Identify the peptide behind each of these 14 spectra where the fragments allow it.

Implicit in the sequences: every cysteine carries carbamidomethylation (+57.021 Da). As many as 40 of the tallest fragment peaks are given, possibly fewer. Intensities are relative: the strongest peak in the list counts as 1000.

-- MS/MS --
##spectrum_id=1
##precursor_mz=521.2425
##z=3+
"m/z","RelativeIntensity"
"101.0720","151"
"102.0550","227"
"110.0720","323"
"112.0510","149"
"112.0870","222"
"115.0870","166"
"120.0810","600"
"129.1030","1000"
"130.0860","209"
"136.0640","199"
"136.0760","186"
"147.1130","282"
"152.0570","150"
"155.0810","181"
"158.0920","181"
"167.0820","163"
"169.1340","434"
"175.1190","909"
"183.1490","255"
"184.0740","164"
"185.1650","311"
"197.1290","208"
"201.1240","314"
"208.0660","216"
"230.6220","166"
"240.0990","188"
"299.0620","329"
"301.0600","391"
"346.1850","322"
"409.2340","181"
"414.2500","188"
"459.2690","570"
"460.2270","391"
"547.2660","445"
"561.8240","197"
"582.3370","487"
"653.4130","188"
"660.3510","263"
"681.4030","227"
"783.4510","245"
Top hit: KMSTSSS[Phospho]ILSPMGR
Confidence: outside chance, 35%
Could also be: KMSTSS[Phospho]SILSPMGR - outside chance, 20%; KMSTS[Phospho]SSILSPMGR - outside chance, 15%; KMS[Phospho]TSSSILSPMGR - outside chance, 15%; other - outside chance, 15%
Localization is not certain.
Peak identities (first sequence):
- 112.0870: Imm-R-NH3
- 158.0920: y(1)-NH3
- 175.1190: y(1)
- 230.6220: y(4)++
- 547.2660: y(5)
- 660.3510: y(6)

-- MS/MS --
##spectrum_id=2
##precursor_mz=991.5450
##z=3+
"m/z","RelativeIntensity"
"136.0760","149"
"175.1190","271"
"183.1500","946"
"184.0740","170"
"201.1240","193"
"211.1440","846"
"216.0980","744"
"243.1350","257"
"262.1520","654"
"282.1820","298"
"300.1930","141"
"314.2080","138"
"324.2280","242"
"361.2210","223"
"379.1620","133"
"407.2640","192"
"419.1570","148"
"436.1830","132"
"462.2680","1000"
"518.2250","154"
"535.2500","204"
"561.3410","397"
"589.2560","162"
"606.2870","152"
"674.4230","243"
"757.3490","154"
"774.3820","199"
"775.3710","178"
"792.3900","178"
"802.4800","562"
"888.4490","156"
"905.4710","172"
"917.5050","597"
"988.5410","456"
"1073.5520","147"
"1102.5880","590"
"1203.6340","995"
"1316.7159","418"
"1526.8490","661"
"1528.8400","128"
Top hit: TNYGVASVLVSILEPIITNADQLVTVSR
Confidence: secure, 99%
Could also be: none found
PTMs: none; Calculated mass: 2971.6230 Da; Protein match: L-lactate dehydrogenase (tca-17, Q7SES6)
Peak identities:
- 136.0760: Imm-Y
- 175.1190: y(1)
- 183.1500: int(PI-CO)
- 201.1240: int(SI)
- 211.1440: int(PI)
- 216.0980: b(2)
- 243.1350: int(LE)
- 262.1520: y(2)
- 282.1820: int(SVL-H2O)
- 300.1930: int(SVL)
- 314.2080: int(SIL)
- 324.2280: int(PII)
- 361.2210: y(3)
- 379.1620: b(3)
- 419.1570: b(4)-NH3
- 436.1830: b(4)
- 462.2680: y(4)
- 518.2250: b(5)-NH3
- 535.2500: b(5)
- 561.3410: y(5)
- 589.2560: b(6)-NH3
- 606.2870: b(6)
- 674.4230: y(6)
- 774.3820: b(8)-H2O
- 775.3710: b(8)-NH3
- 792.3900: b(8)
- 802.4800: y(7)
- 888.4490: b(9)-NH3
- 905.4710: b(9)
- 917.5050: y(8)
- 988.5410: y(9)
- 1073.5520: b(11)-H2O
- 1102.5880: y(10)
- 1203.6340: y(11)
- 1316.7159: y(12)
- 1526.8490: y(14)

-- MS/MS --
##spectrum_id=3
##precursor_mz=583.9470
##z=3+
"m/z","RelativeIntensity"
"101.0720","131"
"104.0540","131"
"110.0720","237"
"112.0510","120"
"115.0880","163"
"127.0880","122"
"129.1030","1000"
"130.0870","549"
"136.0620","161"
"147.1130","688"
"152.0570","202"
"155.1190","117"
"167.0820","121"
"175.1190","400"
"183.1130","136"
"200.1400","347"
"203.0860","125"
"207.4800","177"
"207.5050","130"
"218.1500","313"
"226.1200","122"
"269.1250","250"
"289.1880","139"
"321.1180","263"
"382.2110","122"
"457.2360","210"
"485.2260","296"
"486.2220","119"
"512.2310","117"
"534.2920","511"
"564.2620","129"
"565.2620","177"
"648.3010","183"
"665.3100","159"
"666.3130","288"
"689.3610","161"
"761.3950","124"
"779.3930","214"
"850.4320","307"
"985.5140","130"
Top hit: RPRLT[Phospho]GQAAEDDAAAK
Confidence: favoured, 75%
Could also be: other - outside chance, 25%
Peak identities:
- 101.0720: Imm-Q
- 129.1030: y(1)-H2O
- 130.0870: y(1)-NH3
- 147.1130: y(1)
- 200.1400: y(2)-H2O
- 218.1500: y(2)
- 289.1880: y(3)
- 457.2360: y(5)-H2O
- 486.2220: y(10)-H2O++
- 565.2620: y(12)-H3PO4++
- 761.3950: b(6)

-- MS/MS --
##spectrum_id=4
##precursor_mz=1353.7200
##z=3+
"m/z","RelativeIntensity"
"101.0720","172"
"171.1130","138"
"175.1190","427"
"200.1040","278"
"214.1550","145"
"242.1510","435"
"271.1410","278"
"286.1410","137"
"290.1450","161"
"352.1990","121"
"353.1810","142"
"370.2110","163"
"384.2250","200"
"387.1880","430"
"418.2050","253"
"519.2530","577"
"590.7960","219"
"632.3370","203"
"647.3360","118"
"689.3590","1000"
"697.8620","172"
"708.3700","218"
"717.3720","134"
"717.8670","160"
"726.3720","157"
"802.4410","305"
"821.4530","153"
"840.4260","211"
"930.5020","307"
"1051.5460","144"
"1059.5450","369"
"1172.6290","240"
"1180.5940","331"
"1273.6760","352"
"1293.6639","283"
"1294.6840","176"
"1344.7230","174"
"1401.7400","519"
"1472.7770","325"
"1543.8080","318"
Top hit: IQVEHTITEEITGIDIVAAQIQIAAGATLEQLGLTQDR
Confidence: secure, 99%
Could also be: none found
PTMs: none; Calculated mass: 4058.1536 Da; Protein match: Pyruvate carboxylase (suc, Q7SHV6)
Peak identities:
- 101.0720: Imm-Q
- 171.1130: int(GI)
- 175.1190: y(1)
- 200.1040: int(AQ)
- 214.1550: a(2)
- 242.1510: b(2)
- 271.1410: int(AAQ)
- 286.1410: int(GID)
- 290.1450: y(2)
- 352.1990: int(HTI)
- 370.2110: int(QIQ)
- 384.2250: int(AAQI)
- 387.1880: int(TGID)
- 418.2050: y(3)
- 519.2530: y(4)
- 590.7960: b(10)++
- 632.3370: y(5)
- 647.3360: b(11)++
- 689.3590: y(6)
- 697.8620: b(12)++
- 708.3700: b(6)
- 717.3720: b(13)-H2O++
- 717.8670: b(13)-NH3++
- 726.3720: b(13)++
- 802.4410: y(7)
- 821.4530: b(7)
- 840.4260: b(15)++
- 930.5020: y(8)
- 1051.5460: b(9)
- 1059.5450: y(9)
- 1172.6290: y(10)
- 1180.5940: b(10)
- 1273.6760: y(11)
- 1293.6639: b(11)
- 1344.7230: y(12)
- 1401.7400: y(13)
- 1472.7770: y(14)
- 1543.8080: y(15)

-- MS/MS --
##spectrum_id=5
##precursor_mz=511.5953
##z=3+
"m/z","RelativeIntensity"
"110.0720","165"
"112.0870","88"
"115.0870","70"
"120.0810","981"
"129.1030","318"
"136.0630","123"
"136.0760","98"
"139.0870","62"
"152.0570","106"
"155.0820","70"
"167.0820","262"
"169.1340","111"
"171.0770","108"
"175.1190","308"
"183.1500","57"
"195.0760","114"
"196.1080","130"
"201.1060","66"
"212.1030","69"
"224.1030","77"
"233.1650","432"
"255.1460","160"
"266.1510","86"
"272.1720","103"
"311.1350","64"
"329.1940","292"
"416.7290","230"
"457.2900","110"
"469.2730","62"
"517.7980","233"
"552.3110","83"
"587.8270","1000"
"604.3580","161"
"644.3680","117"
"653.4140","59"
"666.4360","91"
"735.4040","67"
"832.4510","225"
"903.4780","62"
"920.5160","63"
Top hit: FIAS[Phospho]PPRGANAVPR
Confidence: secure, 99%
Could also be: none found
PTMs: phosphorylation on S4; Calculated mass: 1531.7661 Da; Protein match: ubiquitinyl hydrolase 1 (NCU00480, Q7RWU7)
Peak identities:
- 112.0870: Imm-R-NH3
- 120.0810: Imm-F
- 175.1190: y(1)
- 233.1650: a(2)
- 255.1460: y(2)-NH3
- 272.1720: y(2)
- 469.2730: y(9)++
- 517.7980: y(10)++
- 552.3110: y(11)-H3PO4++
- 587.8270: y(12)-H3PO4++
- 644.3680: y(13)-H3PO4++
- 920.5160: y(9)-NH3

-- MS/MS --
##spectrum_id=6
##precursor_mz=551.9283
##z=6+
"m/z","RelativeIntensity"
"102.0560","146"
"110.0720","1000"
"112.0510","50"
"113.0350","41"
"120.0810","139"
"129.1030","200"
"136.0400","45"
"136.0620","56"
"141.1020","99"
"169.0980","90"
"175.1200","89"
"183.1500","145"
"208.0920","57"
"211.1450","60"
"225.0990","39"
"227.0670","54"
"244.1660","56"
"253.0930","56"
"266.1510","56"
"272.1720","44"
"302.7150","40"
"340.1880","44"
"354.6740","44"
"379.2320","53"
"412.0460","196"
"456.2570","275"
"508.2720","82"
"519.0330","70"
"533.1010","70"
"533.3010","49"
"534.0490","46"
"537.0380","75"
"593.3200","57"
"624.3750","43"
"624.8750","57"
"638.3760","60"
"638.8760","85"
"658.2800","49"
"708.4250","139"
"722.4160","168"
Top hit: PAPIEEGSNTPGRQS[Phospho]PGHHIELVDDHPSPR
Confidence: uncertain, 40%
Could also be: PAPIEEGSNT[Phospho]PGRQSPGHHIELVDDHPSPR - outside chance, 35%; PAPIEEGS[Phospho]NTPGRQSPGHHIELVDDHPSPR - outside chance, 15%
Localization is not certain.
Protein match: Protein phosphatase PP1 regulatory subunit sds22 (NCU08385, Q7SD66)
Peak identities (first sequence):
- 102.0560: Imm-E
- 110.0720: Imm-H
- 141.1020: a(2)
- 169.0980: b(2)
- 175.1200: y(1)
- 183.1500: int(PI-CO)
- 211.1450: int(PI)
- 225.0990: int(DH-CO)
- 253.0930: int(DH)
- 266.1510: b(3)
- 272.1720: y(2)
- 340.1880: int(PIE)
- 354.6740: y(6)++
- 379.2320: b(4)
- 456.2570: y(4)
- 508.2720: b(5)
- 593.3200: y(5)

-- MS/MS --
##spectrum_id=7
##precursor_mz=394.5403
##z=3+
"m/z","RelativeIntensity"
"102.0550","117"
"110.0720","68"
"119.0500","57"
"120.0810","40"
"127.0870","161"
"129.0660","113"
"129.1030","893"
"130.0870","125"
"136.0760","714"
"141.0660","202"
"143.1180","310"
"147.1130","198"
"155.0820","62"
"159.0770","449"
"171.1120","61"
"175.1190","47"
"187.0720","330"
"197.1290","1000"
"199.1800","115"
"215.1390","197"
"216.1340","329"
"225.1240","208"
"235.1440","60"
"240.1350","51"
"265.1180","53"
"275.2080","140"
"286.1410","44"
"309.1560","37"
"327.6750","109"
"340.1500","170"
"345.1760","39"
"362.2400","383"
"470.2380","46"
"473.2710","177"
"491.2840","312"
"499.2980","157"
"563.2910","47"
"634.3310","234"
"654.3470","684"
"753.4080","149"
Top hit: ELDAVYESKK
Confidence: secure, 99%
Could also be: none found
PTMs: none; Calculated mass: 1180.5976 Da; Protein match: 60S ribosomal protein L4-A (NCU03757, Q1K7B7)
Peak identities:
- 102.0550: a(1)
- 129.1030: y(1)-H2O
- 130.0870: y(1)-NH3
- 136.0760: Imm-Y
- 143.1180: int(AV-CO)
- 147.1130: y(1)
- 159.0770: int(DA-CO)
- 171.1120: int(AV)
- 187.0720: int(DA)
- 215.1390: a(2)
- 216.1340: int(SK)
- 225.1240: b(2)-H2O
- 275.2080: y(2)
- 286.1410: int(DAV)
- 327.6750: y(5)++
- 340.1500: b(3)-H2O
- 345.1760: int(ESK)
- 362.2400: y(3)
- 470.2380: y(8)++
- 473.2710: y(4)-H2O
- 491.2840: y(4)
- 654.3470: y(5)
- 753.4080: y(6)

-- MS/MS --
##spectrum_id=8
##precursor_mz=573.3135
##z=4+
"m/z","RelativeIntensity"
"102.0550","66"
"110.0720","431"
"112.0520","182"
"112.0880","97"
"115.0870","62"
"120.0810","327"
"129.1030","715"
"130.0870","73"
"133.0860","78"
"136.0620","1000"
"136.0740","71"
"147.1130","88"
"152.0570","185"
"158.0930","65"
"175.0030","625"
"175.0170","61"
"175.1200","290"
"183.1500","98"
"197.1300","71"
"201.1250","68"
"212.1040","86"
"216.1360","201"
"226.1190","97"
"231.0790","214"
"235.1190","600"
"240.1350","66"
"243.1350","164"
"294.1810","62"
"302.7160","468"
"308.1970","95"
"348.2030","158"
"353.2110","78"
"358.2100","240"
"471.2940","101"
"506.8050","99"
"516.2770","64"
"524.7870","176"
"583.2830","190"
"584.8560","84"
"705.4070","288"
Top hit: RKQSIT[Phospho]ELELPPIPHLPNK
Confidence: uncertain, 45%
Could also be: RKQS[Phospho]ITELELPPIPHLPNK - uncertain, 40%
Localization is not certain.
Protein match: Sec7 domain-containing protein (NCU02347, Q7S408)
Peak identities (first sequence):
- 102.0550: Imm-E
- 110.0720: Imm-H
- 112.0880: Imm-R-NH3
- 129.1030: y(1)-H2O
- 130.0870: y(1)-NH3
- 147.1130: y(1)
- 353.2110: y(6)++
- 358.2100: y(3)
- 471.2940: y(4)
- 506.8050: y(9)++
- 583.2830: b(9)++
- 705.4070: y(6)

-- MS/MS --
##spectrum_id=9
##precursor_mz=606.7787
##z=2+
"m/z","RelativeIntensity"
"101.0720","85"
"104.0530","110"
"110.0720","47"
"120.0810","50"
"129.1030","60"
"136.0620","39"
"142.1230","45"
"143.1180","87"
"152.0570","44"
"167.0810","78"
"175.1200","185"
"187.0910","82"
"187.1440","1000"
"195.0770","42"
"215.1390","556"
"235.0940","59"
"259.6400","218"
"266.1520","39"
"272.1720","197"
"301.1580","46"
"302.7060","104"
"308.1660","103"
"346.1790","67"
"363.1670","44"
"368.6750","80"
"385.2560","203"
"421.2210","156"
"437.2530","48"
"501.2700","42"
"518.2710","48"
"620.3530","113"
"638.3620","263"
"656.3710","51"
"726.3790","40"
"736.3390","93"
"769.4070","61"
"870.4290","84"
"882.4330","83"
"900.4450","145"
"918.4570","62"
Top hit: TIMMPSS[Phospho]PIR
Confidence: favoured, 75%
Could also be: TIMMPS[Phospho]SPIR - outside chance, 20%
Localization is not certain.
Protein match: DNA mismatch repair protein (msh6, Q7S4J6)
Peak identities (first sequence):
- 104.0530: Imm-M
- 175.1200: y(1)
- 187.1440: a(2)
- 215.1390: b(2)
- 346.1790: b(3)
- 368.6750: y(6)++
- 385.2560: y(3)
- 638.3620: y(6)-H3PO4
- 736.3390: y(6)
- 769.4070: y(7)-H3PO4
- 900.4450: y(8)-H3PO4

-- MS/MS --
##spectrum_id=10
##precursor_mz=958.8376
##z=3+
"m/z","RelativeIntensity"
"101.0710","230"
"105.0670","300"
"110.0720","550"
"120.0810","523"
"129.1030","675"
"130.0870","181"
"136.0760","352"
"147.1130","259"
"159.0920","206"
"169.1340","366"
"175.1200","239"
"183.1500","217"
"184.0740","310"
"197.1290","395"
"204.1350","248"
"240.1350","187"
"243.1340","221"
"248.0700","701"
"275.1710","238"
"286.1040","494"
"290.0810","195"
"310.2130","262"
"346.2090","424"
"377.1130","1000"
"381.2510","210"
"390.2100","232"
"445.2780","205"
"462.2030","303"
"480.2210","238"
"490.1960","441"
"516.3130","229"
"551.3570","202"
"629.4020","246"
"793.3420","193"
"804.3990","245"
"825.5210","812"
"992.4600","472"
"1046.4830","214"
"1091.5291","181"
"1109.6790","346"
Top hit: SCELVSLAPSHSAPTDIGGGLPVLAVAAGK
Confidence: probable, 90%
Could also be: none found
PTMs: only the fixed ones; Calculated mass: 2873.4957 Da; Protein match: Serine-threonine kinase receptor-associated protein (NCU00879, V5IQ04)
Peak identities:
- 110.0720: Imm-H
- 129.1030: y(1)-H2O
- 130.0870: y(1)-NH3
- 147.1130: y(1)
- 169.1340: int(PV-CO)
- 197.1290: int(PV)
- 204.1350: y(2)
- 243.1340: int(EL)
- 248.0700: b(2)
- 275.1710: y(3)
- 290.0810: int(CE)
- 310.2130: int(LPV)
- 346.2090: y(4)
- 377.1130: b(3)
- 381.2510: int(PVLA)
- 445.2780: y(5)
- 462.2030: a(4)
- 480.2210: int(PSHSA)
- 490.1960: b(4)
- 516.3130: y(6)
- 551.3570: int(PVLAVA)
- 629.4020: y(7)
- 825.5210: y(9)
- 1109.6790: y(13)

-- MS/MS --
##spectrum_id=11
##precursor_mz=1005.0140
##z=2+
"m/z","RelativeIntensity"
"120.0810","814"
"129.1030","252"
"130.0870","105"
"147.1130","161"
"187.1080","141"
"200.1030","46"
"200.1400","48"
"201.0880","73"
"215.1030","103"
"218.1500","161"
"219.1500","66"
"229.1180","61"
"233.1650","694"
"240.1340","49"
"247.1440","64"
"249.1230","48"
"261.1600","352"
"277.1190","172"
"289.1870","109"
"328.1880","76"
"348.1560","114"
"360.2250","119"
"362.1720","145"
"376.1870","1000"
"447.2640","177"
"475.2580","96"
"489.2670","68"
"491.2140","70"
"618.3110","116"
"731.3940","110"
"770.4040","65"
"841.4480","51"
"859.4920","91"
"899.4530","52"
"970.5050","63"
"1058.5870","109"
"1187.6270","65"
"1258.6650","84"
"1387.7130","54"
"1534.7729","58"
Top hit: FIDVFEAEAQKIEEAAAK
Confidence: secure, 99%
Could also be: none found
PTMs: none; Calculated mass: 2008.0153 Da; Protein match: GMP synthase [glutamine-hydrolyzing] (gua-3, Q7S4T9)
Peak identities:
- 120.0810: Imm-F
- 129.1030: y(1)-H2O
- 130.0870: y(1)-NH3
- 147.1130: y(1)
- 187.1080: int(DV-CO)
- 200.1030: int(AQ)
- 200.1400: y(2)-H2O
- 201.0880: int(EA)
- 215.1030: int(DV)
- 218.1500: y(2)
- 219.1500: int(VF-CO)
- 229.1180: int(ID)
- 233.1650: a(2)
- 247.1440: int(VF)
- 249.1230: int(FE-CO)
- 261.1600: b(2)
- 277.1190: int(FE)
- 289.1870: y(3)
- 328.1880: int(IDV)
- 348.1560: int(FEA)
- 360.2250: y(4)
- 362.1720: int(DVF)
- 376.1870: b(3)
- 447.2640: a(4)
- 475.2580: b(4)
- 489.2670: y(5)
- 491.2140: int(DVFE)
- 618.3110: y(6)
- 731.3940: y(7)
- 859.4920: y(8)
- 1058.5870: y(10)
- 1187.6270: y(11)
- 1258.6650: y(12)
- 1387.7130: y(13)
- 1534.7729: y(14)

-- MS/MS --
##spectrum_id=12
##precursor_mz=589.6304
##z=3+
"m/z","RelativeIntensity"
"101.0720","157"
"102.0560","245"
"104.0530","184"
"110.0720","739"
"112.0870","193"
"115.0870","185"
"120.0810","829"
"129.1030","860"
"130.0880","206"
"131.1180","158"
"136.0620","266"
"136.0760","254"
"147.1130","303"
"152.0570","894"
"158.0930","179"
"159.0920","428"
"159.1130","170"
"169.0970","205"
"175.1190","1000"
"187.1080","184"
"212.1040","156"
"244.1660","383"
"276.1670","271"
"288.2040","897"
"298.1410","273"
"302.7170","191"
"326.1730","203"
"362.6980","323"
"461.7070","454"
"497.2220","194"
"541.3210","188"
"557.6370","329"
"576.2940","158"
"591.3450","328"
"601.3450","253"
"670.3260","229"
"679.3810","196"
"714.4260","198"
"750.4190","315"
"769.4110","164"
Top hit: SS[Phospho]RPPYVWIQQGIR
Confidence: uncertain, 40%
Could also be: S[Phospho]SRPPYVWIQQGIR - uncertain, 40%; SSRPPY[Phospho]VWIQQGIR - outside chance, 5%
Localization is not certain.
Protein match: DUF676 domain-containing protein (NCU04767, Q7S641)
Peak identities (first sequence):
- 101.0720: Imm-Q
- 112.0870: Imm-R-NH3
- 136.0760: Imm-Y
- 158.0930: y(1)-NH3
- 159.0920: Imm-W
- 175.1190: y(1)
- 288.2040: y(2)
- 601.3450: y(5)
- 670.3260: b(6)-H3PO4
- 714.4260: y(6)
- 769.4110: b(7)-H3PO4

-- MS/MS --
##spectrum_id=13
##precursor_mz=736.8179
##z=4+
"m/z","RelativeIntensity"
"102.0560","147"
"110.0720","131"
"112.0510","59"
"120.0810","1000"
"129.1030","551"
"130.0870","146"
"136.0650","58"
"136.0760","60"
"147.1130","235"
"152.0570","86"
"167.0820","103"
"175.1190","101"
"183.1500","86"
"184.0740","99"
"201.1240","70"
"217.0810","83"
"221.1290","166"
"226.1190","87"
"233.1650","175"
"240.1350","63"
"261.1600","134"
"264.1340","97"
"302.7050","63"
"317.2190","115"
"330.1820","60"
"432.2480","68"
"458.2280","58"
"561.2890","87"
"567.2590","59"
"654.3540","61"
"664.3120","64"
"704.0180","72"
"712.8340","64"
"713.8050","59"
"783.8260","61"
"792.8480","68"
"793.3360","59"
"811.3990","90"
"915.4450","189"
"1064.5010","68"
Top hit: ATKLEEDHEEDETGVTFGS[Phospho]DIEDAVK
Confidence: probable, 85%
Could also be: other - outside chance, 15%
PTMs: phosphorylation on S19; Calculated mass: 2943.2547 Da; Protein match: Endonuclease III homolog (NTH1, Q1K6M7)
Peak identities:
- 102.0560: Imm-E
- 110.0720: Imm-H
- 120.0810: Imm-F
- 129.1030: y(1)-H2O
- 130.0870: y(1)-NH3
- 147.1130: y(1)
- 201.1240: int(VT)
- 317.2190: y(3)
- 432.2480: y(4)
- 458.2280: y(9)-H3PO4++
- 561.2890: y(5)
- 654.3540: b(6)-H2O
- 713.8050: b(12)++
- 783.8260: b(14)-H2O++
- 915.4450: y(9)-H3PO4

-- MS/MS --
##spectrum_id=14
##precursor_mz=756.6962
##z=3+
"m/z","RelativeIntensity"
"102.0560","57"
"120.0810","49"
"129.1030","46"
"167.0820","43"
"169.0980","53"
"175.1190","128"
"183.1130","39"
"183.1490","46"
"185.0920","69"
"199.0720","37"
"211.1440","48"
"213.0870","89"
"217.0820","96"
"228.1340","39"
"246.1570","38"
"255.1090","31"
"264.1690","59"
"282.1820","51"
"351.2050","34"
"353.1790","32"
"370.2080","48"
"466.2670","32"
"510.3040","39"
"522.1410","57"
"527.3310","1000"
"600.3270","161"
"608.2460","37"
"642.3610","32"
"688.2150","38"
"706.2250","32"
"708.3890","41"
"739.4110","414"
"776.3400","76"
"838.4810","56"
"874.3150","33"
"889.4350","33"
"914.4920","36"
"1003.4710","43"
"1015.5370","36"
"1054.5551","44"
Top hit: GGIPS[Phospho]PCPSPAISEVPDPLAAR
Confidence: uncertain, 45%
Could also be: GGIPSPCPS[Phospho]PAISEVPDPLAAR - uncertain, 45%
Localization is not certain.
Protein match: Inositol hexakisphosphate and diphosphoinositol-pentakisphosphate kinase (NCU07010, V5IPD8)
Peak identities (first sequence):
- 102.0560: Imm-E
- 167.0820: int(PS-H2O)
- 169.0980: int(PA)
- 175.1190: y(1)
- 183.1490: int(IP-CO)
- 185.0920: int(PS)
- 199.0720: int(SE-H2O)
- 211.1440: int(IP)
- 213.0870: int(PD)
- 217.0820: int(SE)
- 228.1340: b(3)
- 246.1570: y(2)
- 264.1690: y(5)++
- 282.1820: int(PAI)
- 370.2080: y(7)++
- 466.2670: int(PSPAI)
- 510.3040: y(5)-NH3
- 522.1410: int(PS[Phospho]PC)
- 527.3310: y(5)
- 642.3610: y(6)
- 706.2250: int(PS[Phospho]PCPS)
- 739.4110: y(7)
- 838.4810: y(8)
- 1003.4710: b(11)-H3PO4
- 1054.5551: y(10)

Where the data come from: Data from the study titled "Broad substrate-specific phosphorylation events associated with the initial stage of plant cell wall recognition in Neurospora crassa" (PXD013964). This one is from Neurospora crassa. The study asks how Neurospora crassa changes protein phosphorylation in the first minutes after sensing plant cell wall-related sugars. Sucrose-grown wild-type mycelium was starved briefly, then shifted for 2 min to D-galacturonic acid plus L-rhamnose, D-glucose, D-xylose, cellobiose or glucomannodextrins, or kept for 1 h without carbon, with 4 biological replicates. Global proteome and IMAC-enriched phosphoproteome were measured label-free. The proteins had been digested by trypsin. Which instrument? Q Exactive.